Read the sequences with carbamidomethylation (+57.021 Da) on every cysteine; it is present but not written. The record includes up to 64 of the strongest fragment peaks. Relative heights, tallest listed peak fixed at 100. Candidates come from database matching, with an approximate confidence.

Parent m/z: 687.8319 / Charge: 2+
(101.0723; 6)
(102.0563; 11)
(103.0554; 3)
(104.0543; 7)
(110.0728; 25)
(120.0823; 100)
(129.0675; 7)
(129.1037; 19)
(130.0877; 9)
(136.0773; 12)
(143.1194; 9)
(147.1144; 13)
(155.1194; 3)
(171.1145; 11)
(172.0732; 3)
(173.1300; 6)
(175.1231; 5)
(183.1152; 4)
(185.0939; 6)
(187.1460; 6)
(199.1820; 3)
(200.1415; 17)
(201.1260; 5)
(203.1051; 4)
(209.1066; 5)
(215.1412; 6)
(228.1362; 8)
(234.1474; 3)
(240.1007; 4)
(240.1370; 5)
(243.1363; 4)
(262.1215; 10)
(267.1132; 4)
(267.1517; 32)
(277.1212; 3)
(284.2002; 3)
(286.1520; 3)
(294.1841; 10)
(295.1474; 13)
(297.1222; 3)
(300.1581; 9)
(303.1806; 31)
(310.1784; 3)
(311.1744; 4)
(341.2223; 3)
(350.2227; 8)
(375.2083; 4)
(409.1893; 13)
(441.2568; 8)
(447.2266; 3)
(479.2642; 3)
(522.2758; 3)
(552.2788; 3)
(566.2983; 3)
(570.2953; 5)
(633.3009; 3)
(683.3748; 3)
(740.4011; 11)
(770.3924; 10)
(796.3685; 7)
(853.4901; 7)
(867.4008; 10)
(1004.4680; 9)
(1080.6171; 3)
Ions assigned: 147.1144 y1, 294.1841 y2, 441.2568 y3, 570.2953 y4, 683.3748 y5, 171.1145 b1, 129.1037 y1-H2O, 130.0877 y1-NH3, 552.2788 y4-H2O, 143.1194 a1, 102.0563 E immonium, 120.0823 F immonium
Best candidate: [Acetyl]-KKPES[Phospho]IEFFK (confidence 0.98)
PTMs: acetylation on the N-terminus and phosphorylation on S5
Formula: C62H96N13O20P
Share of listed intensity explained: 35%
Bonds covered: 6 of 9

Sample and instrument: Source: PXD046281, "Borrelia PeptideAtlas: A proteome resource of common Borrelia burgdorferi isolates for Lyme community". The sample is from Borreliella burgdorferi. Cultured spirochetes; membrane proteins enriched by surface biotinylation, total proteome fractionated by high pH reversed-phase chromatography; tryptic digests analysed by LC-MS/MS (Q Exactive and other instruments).